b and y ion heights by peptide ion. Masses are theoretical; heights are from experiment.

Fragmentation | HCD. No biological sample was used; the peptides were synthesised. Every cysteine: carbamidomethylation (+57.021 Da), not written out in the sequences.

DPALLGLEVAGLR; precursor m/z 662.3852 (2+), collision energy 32
175.119  6.0% y1
213.087  14.0% b2
284.124  71.0% b3
345.224  4.0% y3
397.208  33.0% b4
416.262  6.0% y4
510.292  13.0% b5
515.330  9.0% y5
567.314  6.0% b6
644.373  16.0% y6
680.398  3.0% b7
757.457  13.0% y7
809.440  2.0% b8
814.478  100.0% y8
927.562  79.0% y9
1040.646  21.0% y10
1111.683  8.0% y11

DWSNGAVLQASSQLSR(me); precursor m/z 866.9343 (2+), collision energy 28
189.135  3.0% y1
276.167  4.0% y2
302.114  12.0% b2
389.251  2.0% y3
517.309  3.0% y4
560.210  3.0% b5
604.341  10.0% y5
631.247  7.0% b6
691.373  24.0% y6
730.315  11.0% b7
762.410  38.0% y7
843.400  3.0% b8
890.469  58.0% y8
1003.553  100.0% y9
1102.621  47.0% y10
1173.659  10.0% y11
1230.680  20.0% y12
1344.723  8.0% y13
1431.755  8.0% y14

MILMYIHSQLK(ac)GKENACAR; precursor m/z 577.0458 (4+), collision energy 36
175.119  22.0% y1
245.132  75.0% b2
358.216  6.0% b3
406.187  4.0% y3
477.224  14.0% y4
514.260  25.0% y13+++
538.269  19.0% y9++
551.955  7.0% y14+++
591.267  23.0% y5
594.811  12.0% y10++
606.309  8.0% y15+++
649.989  13.0% y16+++
687.684  13.0% y17+++
702.357  66.0% y12++
720.309  49.0% y6
770.886  100.0% y13++
827.428  26.0% y14++
848.404  14.0% y7
857.955  5.0% b14++
905.426  81.0% y8
908.960  27.0% y15++
974.480  19.0% y16++
1075.531  29.0% y9
1188.615  22.0% y10
1316.674  7.0% y11
1403.706  13.0% y12

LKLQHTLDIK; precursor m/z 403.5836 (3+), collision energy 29
147.113  51.0% y1
242.186  21.0% b2
260.197  100.0% y2
355.270  3.0% b3
361.221  5.0% b6++
363.711  6.0% y6++
375.224  8.0% y3
427.740  1.0% y7++
475.277  19.0% b8++
484.282  10.0% y8++
488.308  6.0% y4
548.330  15.0% y9++
589.356  13.0% y5
620.388  3.0% b5
721.436  3.0% b6
726.414  22.0% y6
854.473  5.0% y7
949.547  8.0% b8
967.557  4.0% y8

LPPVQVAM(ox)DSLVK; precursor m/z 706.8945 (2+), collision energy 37
147.113  77.9% y1
211.144  92.6% b2
246.181  61.8% y2
308.197  25.0% b3
359.265  11.8% y3
407.265  8.8% b4
446.297  61.8% y4
503.766  1.5% y9++
535.324  8.8% b5
561.324  22.1% y5
601.826  14.7% y11++
634.392  7.4% b6
650.352  100.0% y12++
705.429  2.9% b7
708.360  13.2% y6
779.397  36.8% y7
878.465  32.3% y8
1006.524  22.1% y9
1054.524  19.1% b10
1105.592  10.3% y10
1202.645  47.1% y11

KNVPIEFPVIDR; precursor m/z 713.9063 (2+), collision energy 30
175.119  13.0% y1
243.145  12.0% b2
290.146  2.0% y2
342.214  59.0% b3
403.230  1.0% y3
439.266  2.0% b4
543.303  15.0% y9++
552.350  2.0% b5
592.837  6.0% y10++
599.351  12.0% y5
681.393  2.0% b6
746.420  13.0% y6
828.461  2.0% b7
875.462  9.0% y7
988.546  6.0% y8
1085.599  100.0% y9
1184.667  9.0% y10
1252.694  1.0% b11
1298.710  6.0% y11

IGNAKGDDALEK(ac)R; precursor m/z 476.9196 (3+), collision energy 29
171.113  8.0% b2
175.119  5.0% y1
285.156  2.0% b3
294.179  8.0% y4++
345.224  20.0% y2
356.193  2.0% b4
386.185  5.0% b8++
421.704  2.0% b9++
474.267  53.0% y3
537.283  13.0% y9++
572.801  11.0% y10++
587.351  25.0% y4
629.823  20.0% y11++
656.336  2.0% b7
658.334  100.0% y12++
771.363  10.0% b8
773.415  5.0% y6
842.400  23.0% b9
888.442  3.0% y7
945.464  25.0% y8
955.484  2.0% b10
1073.559  3.0% y9

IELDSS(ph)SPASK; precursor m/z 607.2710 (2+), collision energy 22
147.113  3.0% y1
234.145  4.0% y2
243.134  93.0% b2
305.182  2.0% y3
356.218  15.0% b3
402.235  9.0% y4
471.245  9.0% b4
486.208  27.0% y9++
489.267  3.0% y5
550.729  9.0% y10++
558.277  18.0% b5
656.265  4.0% y6
743.297  12.0% y7
858.324  34.0% y8
971.408  100.0% y9
1100.451  12.0% y10

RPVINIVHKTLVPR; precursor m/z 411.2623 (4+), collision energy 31
136.589  2.0% y2++
175.119  11.0% y1
254.161  21.0% b2
272.172  43.0% y2
353.230  100.0% b3
371.240  10.0% y3
425.767  33.0% y7++
465.288  2.0% b8++
466.314  26.0% b4
475.301  17.0% y8++
484.324  12.0% y4
529.335  3.0% b9++
531.843  7.0% y9++
579.859  4.0% b10++
580.357  49.0% b5
585.372  37.0% y5
588.864  19.0% y10++
693.441  10.0% b6
713.467  38.0% y6
792.509  3.0% b7
850.526  13.0% y7
949.594  6.0% y8